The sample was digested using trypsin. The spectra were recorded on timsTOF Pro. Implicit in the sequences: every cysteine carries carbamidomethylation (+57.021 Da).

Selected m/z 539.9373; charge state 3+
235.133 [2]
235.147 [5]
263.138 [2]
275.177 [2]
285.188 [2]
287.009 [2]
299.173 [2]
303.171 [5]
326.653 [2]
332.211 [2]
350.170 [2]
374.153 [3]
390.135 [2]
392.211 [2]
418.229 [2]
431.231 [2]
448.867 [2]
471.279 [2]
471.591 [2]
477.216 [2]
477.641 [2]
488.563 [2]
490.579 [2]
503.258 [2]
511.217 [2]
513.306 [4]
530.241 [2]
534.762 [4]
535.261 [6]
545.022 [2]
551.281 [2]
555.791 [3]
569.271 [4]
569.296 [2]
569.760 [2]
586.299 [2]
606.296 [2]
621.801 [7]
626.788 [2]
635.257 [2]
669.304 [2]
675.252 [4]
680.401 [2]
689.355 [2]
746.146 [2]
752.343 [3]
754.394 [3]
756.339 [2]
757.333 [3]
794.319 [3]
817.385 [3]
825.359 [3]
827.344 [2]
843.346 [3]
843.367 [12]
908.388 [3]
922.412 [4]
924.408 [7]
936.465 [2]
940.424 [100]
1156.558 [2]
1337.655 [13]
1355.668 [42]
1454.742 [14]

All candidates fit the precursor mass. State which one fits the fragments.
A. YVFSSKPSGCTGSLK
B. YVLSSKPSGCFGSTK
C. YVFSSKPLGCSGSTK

YVLSSKPSGCFGSTK (B). The b and y ions that match come to 3 for A, 9 for B and 4 for C.

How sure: near certain
Identified fragments:
- y9, 940.424
- y13, 1355.668
- y14, 1454.742
- y13-H2O, 1337.655
- y8, 843.367
- y12 2+, 621.801
- a2, 235.147
- y11-H2O 2+, 569.271
- y10 2+, 534.762
- y9-H2O, 922.412
- y8-H2O, 825.359
- y11-NH3 2+, 569.760
- b2, 263.138
- y4, 392.211
- y7, 756.339